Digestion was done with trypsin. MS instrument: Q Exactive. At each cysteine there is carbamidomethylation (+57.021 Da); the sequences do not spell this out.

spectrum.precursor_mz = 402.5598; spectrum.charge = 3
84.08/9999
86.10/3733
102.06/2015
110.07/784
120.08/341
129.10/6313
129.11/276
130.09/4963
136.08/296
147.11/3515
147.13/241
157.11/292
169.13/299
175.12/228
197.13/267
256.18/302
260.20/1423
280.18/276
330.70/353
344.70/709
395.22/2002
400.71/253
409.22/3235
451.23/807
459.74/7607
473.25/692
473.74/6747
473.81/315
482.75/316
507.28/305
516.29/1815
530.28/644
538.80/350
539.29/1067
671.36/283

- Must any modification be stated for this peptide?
  No, none.

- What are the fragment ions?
  147.11  y1
260.20  y2
256.18  b2
280.18  b4(2+)
344.70  b5(2+)
409.22  b6(2+)
473.74  b7(2+)
530.28  b8(2+)
129.10  y1-H2O
130.09  y1-NH3
516.29  y8-H2O(2+)
671.36  b5-NH3
400.71  b6-NH3(2+)
129.11  a1
84.08  imm. K-NH3
86.10  imm. L/I
102.06  imm. E
120.08  imm. F

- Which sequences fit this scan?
  RVFREEELK, 99%

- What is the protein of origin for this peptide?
  pyruvate carboxylase (BN1205_032410, V4YQK1), residues 379 to 387.

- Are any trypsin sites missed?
  Missed sites: 2, after R1 and R4.

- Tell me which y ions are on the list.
  y1 and y2.

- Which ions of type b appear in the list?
  b2, b4, b5, b6, b7 and b8.